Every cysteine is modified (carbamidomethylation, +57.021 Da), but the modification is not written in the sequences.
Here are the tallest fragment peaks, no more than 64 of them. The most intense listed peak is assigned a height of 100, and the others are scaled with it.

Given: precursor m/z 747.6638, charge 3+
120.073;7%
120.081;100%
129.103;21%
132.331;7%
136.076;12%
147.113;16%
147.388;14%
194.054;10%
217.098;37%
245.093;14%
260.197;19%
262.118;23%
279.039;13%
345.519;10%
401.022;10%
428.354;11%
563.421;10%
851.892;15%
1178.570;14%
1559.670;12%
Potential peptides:
1) FNYNEEEHTQTCDDVVLK: 90%
Mods: only the fixed ones | Molecular formula: C95H141N25O36S | Bonds covered: 5 of 17 | Residues the ladder does not order: F1-N2, Y3-N4, E5-H8, T9-V16
Identified fragments:
Imm-F	120.081
y(1)-H2O	129.103
Imm-Y	136.076
y(1)	147.113
b(2)-NH3	245.093
y(2)	260.197
b(2)	262.118
y(14) 2+	851.892
y(10)	1178.570

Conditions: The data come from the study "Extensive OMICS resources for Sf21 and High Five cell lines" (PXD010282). Species in the dataset: Spodoptera frugiperda and Trichoplusia ni. Conditions of this sample: strain: High Five; material: cells; extract: tryptic peptides, high pH reversed-phase prefractionated; method: MaxQuant Andromeda peak list, HCD FTMS. Proteins were digested with trypsin. Where isotope peaks gave a fragment's charge, it was converted to its singly charged m/z.